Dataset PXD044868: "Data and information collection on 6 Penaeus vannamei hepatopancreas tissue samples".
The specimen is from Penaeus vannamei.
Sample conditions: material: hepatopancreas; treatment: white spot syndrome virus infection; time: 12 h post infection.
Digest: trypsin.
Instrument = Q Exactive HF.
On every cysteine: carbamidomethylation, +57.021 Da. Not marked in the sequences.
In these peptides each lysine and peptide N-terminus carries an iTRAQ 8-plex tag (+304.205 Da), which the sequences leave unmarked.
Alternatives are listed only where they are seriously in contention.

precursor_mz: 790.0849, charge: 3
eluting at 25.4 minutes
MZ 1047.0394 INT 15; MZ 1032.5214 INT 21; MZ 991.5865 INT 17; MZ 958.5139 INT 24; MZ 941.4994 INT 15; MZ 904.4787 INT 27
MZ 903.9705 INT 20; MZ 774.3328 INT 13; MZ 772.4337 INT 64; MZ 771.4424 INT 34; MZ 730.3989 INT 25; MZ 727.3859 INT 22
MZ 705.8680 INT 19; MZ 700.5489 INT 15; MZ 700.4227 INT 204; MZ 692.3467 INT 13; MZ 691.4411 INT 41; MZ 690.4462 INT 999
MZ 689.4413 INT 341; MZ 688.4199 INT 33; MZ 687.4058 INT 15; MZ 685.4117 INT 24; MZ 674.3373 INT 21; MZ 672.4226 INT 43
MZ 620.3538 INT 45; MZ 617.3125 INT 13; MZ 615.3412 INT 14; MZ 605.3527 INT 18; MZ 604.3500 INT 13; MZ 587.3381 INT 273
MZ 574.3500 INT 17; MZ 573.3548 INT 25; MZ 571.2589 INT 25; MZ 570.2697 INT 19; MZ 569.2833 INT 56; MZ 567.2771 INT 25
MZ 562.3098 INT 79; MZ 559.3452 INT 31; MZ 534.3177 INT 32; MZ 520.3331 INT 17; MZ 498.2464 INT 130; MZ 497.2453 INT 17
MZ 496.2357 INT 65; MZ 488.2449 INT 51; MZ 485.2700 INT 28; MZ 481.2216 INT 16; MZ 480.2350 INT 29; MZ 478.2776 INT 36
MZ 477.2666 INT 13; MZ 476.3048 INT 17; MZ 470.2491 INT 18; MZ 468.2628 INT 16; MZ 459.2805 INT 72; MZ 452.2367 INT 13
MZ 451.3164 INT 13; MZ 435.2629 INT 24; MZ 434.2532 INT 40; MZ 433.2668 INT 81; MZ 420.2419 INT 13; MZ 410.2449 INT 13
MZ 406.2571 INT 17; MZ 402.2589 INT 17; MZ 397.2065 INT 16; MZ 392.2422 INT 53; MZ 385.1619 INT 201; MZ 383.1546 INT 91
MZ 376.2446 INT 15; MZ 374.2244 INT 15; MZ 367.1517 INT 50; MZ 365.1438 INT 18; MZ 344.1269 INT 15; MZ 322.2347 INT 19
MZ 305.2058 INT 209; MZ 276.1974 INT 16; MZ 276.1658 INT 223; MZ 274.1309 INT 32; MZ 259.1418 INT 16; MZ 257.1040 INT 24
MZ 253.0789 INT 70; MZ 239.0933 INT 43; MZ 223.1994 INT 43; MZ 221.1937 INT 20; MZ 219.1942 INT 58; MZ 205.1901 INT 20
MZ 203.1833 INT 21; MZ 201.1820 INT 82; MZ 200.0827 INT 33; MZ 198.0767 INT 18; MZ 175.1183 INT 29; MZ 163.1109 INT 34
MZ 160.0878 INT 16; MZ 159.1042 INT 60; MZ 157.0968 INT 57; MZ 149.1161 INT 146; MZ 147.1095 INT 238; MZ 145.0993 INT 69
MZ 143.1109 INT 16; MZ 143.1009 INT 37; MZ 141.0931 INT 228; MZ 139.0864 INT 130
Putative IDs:
  QEPALDCTSAAKPDTR [90%]
Calculated mass: 2367.2314 Da | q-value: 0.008 | Observed mass: 2367.233 Da
Fragment matches: 276.1658 (y(2)), 433.2668 (b(1)), 562.3098 (b(2)), 488.2449 (y(4)), 534.3177 (a(2)), 175.1183 (y(1)), 904.4787 (y(14)++ iso1), 730.3989 (b(4)), 958.5139 (b(6)), 903.9705 (y(14)++), 705.8680 (y(10)++), 991.5865 (y(6)), 259.1418 (y(2)-NH3), 1047.0394 (b(14)++)